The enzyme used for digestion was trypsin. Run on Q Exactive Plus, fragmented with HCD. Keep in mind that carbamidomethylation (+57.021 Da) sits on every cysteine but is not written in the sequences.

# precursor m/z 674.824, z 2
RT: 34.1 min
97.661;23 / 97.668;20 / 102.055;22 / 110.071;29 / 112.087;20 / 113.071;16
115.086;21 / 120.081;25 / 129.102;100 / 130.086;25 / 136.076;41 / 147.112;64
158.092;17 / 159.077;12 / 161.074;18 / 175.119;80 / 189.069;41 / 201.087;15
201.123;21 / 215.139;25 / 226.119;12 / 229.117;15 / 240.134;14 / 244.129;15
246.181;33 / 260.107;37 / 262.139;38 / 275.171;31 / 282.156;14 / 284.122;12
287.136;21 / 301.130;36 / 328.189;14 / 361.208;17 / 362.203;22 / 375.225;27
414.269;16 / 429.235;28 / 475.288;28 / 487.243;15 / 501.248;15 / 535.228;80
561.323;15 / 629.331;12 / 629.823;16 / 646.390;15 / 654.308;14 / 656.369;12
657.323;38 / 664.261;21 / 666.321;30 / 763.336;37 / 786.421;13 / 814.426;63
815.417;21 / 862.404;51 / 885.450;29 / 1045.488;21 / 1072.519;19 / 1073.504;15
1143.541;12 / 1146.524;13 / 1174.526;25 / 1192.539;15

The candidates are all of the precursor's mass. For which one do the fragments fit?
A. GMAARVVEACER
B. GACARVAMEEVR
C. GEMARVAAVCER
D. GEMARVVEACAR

A, which is GMAARVVEACER. Matches (b and y ions) = 12 for A, 2 for B, 4 for C and 2 for D.

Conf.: secure, 99%
Marked peaks: y4 535.228; y1 175.119; b8 814.426; y7 862.404; b2 189.069; b3 260.107; y6 763.336; precursor-NH3++ 666.321; b9 885.450; b11 1174.526; E immonium 102.055; y5 664.261; y2-NH3 287.136; b10 1045.488; R-NH3 immonium 112.087; y9-NH3 1072.519; a2 161.074; y1-NH3 158.092; y8-NH3++ 501.248; b5 487.243; a8 786.421; y10-NH3 1143.541